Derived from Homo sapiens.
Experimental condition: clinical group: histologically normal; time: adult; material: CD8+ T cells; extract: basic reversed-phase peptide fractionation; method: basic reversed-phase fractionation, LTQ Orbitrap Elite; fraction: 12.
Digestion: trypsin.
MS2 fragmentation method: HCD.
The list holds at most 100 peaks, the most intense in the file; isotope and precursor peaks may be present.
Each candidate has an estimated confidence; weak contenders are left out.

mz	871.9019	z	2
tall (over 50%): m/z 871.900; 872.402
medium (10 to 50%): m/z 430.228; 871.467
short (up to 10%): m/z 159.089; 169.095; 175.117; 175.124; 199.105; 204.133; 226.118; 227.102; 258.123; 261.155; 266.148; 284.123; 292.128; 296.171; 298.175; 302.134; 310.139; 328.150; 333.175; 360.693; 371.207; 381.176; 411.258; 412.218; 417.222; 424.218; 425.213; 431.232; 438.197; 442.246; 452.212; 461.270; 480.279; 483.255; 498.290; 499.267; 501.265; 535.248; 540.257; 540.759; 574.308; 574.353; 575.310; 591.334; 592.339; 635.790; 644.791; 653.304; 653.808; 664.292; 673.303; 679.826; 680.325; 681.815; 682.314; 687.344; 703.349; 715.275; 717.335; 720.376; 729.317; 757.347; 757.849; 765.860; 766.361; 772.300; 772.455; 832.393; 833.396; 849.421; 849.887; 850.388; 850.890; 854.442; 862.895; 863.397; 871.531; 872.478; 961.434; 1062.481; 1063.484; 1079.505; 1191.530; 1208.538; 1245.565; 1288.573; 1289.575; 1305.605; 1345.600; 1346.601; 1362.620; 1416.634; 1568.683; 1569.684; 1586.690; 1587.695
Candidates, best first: {"[-17.0265]-QTPAGPETEEEPYRR": 0.99}
Elemental formula: C74H111N21O28; Theoretical neutral mass: 1741.7907 Da; Precursor mass error: -0.9 ppm; Intensity explained: 73%; Bond coverage: 10 of 14; From protein: Metaxin-1 (MTX1, Q13505); Location: 403-417; Taxon: Homo sapiens
Peak annotations:
169.095 → int. PA
175.117 → y1
199.105 → int. TP
226.118 → int. PAG
227.102 → int. PE
284.123 → int. GPE
292.128 → b3-H2O
310.139 → b3
328.150 → int. PET
381.176 → b4
417.222 → int. PYR
438.197 → b5
452.212 → int. PAGPE
535.248 → b6
540.257 → y8²⁺
540.759 → y8²⁺ isotope
574.308 → y4-NH3
575.310 → y4-NH3 isotope
591.334 → y4
592.339 → y4 isotope
644.791 → y10-NH3²⁺
653.304 → y10²⁺
653.808 → y10²⁺ isotope
664.292 → b7
673.303 → y11-NH3²⁺
681.815 → y11²⁺
682.314 → y11²⁺ isotope
703.349 → y5-NH3
715.275 → int. PETEEE
717.335 → y12²⁺
720.376 → y5
757.347 → y13-NH3²⁺
757.849 → y13-NH3²⁺ isotope
765.860 → y13²⁺
766.361 → y13²⁺ isotope
832.393 → y6-NH3
833.396 → y6-NH3 isotope
849.421 → y6
862.895 → parent-H2O²⁺
863.397 → parent-H2O²⁺ isotope
871.900 → parent²⁺
872.402 → parent²⁺ isotope
961.434 → y7-NH3
1062.481 → y8-NH3
1063.484 → y8-NH3 isotope
1079.505 → y8
1191.530 → y9-NH3
1288.573 → y10-NH3
1289.575 → y10-NH3 isotope
1305.605 → y10
1345.600 → y11-NH3
1346.601 → y11-NH3 isotope
1362.620 → y11
1416.634 → y12-NH3
1568.683 → b14
1569.684 → b14 isotope